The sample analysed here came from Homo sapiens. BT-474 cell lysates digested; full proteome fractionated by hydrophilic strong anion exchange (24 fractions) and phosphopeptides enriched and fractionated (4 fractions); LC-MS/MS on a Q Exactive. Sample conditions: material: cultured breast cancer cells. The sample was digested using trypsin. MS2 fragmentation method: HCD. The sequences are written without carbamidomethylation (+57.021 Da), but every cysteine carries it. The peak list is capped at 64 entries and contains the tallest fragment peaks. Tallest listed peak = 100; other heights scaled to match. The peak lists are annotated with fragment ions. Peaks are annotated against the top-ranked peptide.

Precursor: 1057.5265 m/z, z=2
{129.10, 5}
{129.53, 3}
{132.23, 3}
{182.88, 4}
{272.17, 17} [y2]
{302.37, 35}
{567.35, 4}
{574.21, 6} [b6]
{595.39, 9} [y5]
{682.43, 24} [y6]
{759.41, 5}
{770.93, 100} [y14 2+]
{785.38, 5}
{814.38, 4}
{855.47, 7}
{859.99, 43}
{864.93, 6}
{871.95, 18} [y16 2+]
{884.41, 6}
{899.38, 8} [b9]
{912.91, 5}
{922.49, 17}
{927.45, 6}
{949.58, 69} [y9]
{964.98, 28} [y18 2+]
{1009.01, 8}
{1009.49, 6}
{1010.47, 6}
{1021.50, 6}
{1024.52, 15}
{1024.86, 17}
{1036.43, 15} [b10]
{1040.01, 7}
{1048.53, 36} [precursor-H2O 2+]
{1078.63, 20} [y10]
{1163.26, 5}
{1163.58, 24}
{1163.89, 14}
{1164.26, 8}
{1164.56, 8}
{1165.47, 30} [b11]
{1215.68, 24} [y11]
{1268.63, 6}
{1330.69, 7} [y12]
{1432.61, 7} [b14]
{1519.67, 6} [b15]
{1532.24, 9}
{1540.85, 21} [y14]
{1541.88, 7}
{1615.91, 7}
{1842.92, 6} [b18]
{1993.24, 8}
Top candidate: GQGESDPLDHEPAVSPLLPR
How sure: 0.99
Lower-ranked matches: none
PTMs: none
Theoretical neutral mass: 2113.0440 Da
Mass error: -2.6 ppm
Backbone bonds with an ion: 10 of 19
Protein match: Tyrosine-protein kinase ABL1 (ABL1, P00519)
Location: 555-574
Species: Homo sapiens
Precursor neutral mass: 2113.038 Da